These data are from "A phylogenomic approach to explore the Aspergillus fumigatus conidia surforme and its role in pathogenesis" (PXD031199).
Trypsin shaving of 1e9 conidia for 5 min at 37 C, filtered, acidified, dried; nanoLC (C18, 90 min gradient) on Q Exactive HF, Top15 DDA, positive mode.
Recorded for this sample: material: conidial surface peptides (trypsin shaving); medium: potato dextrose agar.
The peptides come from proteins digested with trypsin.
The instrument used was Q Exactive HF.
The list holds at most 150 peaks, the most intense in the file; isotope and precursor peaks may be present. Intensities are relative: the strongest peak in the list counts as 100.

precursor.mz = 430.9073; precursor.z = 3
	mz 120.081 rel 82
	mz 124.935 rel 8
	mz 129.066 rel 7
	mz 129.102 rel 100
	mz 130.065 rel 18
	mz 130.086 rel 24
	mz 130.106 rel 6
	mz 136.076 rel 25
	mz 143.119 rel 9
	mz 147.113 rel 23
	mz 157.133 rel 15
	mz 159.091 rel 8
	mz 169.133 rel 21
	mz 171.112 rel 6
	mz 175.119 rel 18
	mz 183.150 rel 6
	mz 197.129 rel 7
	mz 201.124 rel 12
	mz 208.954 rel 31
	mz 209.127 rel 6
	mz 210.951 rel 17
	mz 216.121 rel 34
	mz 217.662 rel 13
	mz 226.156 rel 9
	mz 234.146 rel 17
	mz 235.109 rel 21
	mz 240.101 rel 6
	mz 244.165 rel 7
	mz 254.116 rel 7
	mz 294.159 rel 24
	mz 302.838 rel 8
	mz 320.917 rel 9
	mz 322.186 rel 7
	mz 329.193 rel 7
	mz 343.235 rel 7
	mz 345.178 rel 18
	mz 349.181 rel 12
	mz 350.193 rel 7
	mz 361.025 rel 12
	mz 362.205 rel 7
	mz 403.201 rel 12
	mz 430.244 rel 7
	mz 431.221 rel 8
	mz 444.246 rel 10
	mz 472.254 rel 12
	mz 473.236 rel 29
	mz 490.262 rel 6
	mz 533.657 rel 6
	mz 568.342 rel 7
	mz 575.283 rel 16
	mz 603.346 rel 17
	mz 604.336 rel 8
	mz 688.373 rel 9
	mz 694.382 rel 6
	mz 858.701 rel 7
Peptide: TKVDMLLQQSK
Posterior probability: 0.99
Elemental formula: C55H99N15O18S
Calculated mass: 1289.7013 Da
Cleavages seen: 7 of 10
Measured neutral mass: 1289.700 Da
Cleavage: one end was not made by the enzyme
Residues whose order the peaks leave open: T1-D4
What each peak is:
129.102  y1-H2O
130.086  y1-NH3
130.106  y1-H2O M+1
147.113  y1
234.146  y2
345.178  y3-NH3
362.205  y3
444.246  b4
472.254  y4-H2O
473.236  y4-NH3
490.262  y4
575.283  b5
603.346  y5
688.373  b6